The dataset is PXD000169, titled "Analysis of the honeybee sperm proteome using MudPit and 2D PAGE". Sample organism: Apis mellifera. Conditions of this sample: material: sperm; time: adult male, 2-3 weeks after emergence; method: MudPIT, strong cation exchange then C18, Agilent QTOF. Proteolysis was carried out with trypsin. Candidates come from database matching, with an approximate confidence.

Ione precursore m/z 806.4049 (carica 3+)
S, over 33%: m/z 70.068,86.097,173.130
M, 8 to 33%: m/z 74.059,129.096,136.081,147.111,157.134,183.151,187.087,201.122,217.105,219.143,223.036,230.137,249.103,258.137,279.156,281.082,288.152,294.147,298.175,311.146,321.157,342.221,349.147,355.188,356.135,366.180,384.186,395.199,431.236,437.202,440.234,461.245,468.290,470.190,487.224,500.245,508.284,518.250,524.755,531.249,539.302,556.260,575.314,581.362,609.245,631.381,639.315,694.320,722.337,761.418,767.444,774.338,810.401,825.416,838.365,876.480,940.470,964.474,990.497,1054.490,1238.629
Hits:
- SLSGGFYPISGILANDSVMLTM[+15.9949]K - 0.99
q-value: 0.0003
Protein's organism: Apis mellifera
Measured neutral mass: 2416.193 Da
Stretches of unproven order: S1-L2, G4-I12, L13-A14, S17-V18
Fragment ions:
  147.111 y(1)+
  74.059 y(1)++
  294.147 y(2)+
  395.199 y(3)+
  508.284 y(4)+
  639.315 y(5)+
  825.416 y(7)+
  940.470 y(8)+
  1054.490 y(9)+
  1238.629 y(11)+
  201.122 b(2)+
  288.152 b(3)+
  575.314 y(5)-CH4SO+
  311.146 y(5)-H2O++
  761.418 y(7)-CH4SO+
  990.497 y(9)-CH4SO+
  384.186 b(5)-H2O+
  531.249 b(6)-H2O+
  694.320 b(7)-H2O+
  173.130 a(2)+
  298.175 internal PIS
  349.147 internal SGGF
  431.236 internal SVML
  461.245 internal YPIS
  581.362 internal PISGIL
  70.068 imm P
  86.097 imm L/I